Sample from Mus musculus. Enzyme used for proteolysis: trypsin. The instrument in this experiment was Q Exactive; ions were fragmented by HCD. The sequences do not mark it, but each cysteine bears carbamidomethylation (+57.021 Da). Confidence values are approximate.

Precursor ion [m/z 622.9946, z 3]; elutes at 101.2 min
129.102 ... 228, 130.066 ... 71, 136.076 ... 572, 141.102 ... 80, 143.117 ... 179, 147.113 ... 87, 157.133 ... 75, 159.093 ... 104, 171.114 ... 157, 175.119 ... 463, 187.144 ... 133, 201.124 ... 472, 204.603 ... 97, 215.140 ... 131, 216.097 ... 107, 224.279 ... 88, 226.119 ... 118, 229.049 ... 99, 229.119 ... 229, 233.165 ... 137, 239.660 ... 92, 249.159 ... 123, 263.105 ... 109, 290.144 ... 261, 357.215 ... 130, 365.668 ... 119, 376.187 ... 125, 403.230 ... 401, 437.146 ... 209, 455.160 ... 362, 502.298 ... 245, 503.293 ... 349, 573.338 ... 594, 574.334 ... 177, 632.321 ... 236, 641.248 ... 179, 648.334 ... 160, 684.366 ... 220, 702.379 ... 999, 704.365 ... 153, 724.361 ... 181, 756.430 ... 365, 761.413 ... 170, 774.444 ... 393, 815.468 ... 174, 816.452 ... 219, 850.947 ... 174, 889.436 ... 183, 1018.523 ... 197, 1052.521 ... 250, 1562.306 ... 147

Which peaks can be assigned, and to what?
175.119 is y1 +R, 290.144 is y2 +D, 403.230 is y3 +L, 502.298 is y4 +V, 573.338 is y5 +A, 702.379 is y6 +E, 815.468 is y7 +I, 357.215 is b3 +LKD, 889.436 is b8, 1052.521 is b9 +Y, 684.366 is y6-18, 724.361 is b13-17^2+, 143.117 is int(AV-28), 171.114 is int(AV), 201.124 is int(LD-28), 229.119 is int(LD), 263.105 is int(DF), 136.076 is imm. Y

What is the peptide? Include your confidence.
* LKDFNVGDYIEAVLDR (98%)